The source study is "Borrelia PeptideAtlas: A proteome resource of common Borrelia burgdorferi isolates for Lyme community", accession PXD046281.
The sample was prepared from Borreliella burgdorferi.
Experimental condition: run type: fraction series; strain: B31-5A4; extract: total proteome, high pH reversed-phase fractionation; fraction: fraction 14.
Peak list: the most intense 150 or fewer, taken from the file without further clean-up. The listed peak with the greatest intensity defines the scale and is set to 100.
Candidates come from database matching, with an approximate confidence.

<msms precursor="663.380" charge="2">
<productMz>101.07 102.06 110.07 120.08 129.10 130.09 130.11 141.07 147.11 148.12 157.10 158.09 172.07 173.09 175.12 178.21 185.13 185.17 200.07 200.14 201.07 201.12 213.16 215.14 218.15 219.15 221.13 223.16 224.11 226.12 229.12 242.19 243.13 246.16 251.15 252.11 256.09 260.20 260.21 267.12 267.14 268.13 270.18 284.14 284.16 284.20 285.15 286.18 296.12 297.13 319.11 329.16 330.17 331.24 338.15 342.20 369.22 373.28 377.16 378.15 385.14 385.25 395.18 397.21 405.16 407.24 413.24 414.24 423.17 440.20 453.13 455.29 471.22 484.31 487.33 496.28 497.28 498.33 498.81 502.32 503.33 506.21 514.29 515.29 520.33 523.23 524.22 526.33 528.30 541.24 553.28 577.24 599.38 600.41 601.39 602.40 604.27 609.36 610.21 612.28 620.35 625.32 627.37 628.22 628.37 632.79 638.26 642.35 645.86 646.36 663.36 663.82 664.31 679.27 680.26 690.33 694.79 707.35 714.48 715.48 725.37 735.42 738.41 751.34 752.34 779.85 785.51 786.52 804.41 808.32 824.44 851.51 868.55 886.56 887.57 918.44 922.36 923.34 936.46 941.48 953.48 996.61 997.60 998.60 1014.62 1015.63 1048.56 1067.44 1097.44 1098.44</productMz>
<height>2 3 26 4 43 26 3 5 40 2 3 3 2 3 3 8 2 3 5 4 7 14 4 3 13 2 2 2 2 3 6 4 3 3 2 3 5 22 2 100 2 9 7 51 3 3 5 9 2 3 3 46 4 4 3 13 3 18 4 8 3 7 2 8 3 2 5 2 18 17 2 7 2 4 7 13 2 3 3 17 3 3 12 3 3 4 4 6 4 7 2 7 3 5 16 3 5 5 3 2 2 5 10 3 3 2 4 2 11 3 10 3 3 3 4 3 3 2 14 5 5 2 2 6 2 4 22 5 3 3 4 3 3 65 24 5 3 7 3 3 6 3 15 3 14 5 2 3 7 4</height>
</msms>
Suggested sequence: [Acetyl]-KLT[Phospho]LFVELIK
How sure: 95%
Elemental formula: C61H105N12O18P
Calculated monoisotopic mass: 1324.7407 Da
Precursor neutral mass: 1324.745 Da
Order not shown by the fragments: K1-L2, T3-F5
Matched peaks: 102.06 = immonium E | 120.08 = immonium F | 129.10 = y(1)-H2O | 130.09 = y(1)-NH3 | 130.11 = y(1)-H2O M+1 | 147.11 = y(1) | 148.12 = y(1) M+1 | 242.19 = y(2)-H2O | 260.20 = y(2) | 284.20 = b(2) | 373.28 = y(3) | 484.31 = y(4)-H2O | 502.32 = y(4) | 503.33 = y(4) M+1 | 601.39 = y(5) | 602.40 = y(5) M+1 | 707.35 = b(5)-H2O | 725.37 = b(5) | 824.44 = b(6) | 953.48 = b(7) | 1048.56 = b(8)-H2O